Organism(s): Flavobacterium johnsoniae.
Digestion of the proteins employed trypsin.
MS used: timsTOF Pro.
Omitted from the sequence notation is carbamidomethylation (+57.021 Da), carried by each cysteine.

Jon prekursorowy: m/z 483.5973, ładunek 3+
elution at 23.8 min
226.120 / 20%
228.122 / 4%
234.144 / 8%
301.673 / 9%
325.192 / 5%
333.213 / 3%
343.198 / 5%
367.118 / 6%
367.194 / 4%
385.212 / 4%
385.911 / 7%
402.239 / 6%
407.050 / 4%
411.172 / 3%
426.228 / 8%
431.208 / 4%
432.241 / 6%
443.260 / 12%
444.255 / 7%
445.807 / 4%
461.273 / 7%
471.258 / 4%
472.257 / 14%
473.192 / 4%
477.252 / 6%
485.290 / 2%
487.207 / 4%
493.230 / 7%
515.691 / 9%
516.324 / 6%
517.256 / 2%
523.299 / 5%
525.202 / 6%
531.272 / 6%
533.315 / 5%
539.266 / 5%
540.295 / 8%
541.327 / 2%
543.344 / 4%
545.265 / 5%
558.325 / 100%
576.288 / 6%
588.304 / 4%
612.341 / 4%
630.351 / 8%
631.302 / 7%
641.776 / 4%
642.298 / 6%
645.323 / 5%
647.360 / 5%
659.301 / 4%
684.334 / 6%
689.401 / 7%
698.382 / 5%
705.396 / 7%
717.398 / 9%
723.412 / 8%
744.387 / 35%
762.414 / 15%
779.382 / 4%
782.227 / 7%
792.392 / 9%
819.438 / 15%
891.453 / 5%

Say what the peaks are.
234.144,y2 +SK
333.213,y3 +V
461.273,y4 +Q
558.325,y5 +P
705.396,y6 +F
762.414,y7 +G
819.438,y8 +G
630.351,b6
744.387,b8 +GG
891.453,b9 +F
443.260,y4-H2O
426.228,b4-H2O
612.341,b6-H2O
226.120,internal PQ
472.257,internal FPQV

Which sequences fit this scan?
#1 IKSDVSGGFPQVSK (prob. 99%)

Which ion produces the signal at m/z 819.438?
Ion: y8. m/z: 819.438. Corresponds to the last 8 residues (GGFPQVSK), charge 1+.